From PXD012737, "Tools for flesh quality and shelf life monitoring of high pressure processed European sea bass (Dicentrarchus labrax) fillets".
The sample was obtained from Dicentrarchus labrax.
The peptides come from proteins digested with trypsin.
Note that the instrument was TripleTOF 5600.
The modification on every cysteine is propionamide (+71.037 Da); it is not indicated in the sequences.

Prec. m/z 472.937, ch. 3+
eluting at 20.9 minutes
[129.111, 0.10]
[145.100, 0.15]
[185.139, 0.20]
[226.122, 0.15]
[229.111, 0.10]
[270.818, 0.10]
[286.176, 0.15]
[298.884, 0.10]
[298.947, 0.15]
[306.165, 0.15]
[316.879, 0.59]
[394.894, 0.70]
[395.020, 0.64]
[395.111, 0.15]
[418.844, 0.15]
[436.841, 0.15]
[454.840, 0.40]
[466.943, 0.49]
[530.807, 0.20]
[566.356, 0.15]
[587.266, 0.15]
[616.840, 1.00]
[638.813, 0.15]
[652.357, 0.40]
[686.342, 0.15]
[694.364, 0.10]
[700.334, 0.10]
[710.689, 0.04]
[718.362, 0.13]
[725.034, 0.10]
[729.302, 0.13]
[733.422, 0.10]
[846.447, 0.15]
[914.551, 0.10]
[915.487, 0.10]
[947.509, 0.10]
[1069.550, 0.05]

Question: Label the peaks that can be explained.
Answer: {"y_6": 718.362, "y_7": 846.447, "y_8": 947.509, "y_9^2": 530.807, "y_11^2": 616.840, "y_12^2": 652.357, "b_3": 286.176, "y_5-H2O": 587.266}

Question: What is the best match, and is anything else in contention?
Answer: LATALTKLEEAEK
Probability correct: 99%
Alternative assignments: none close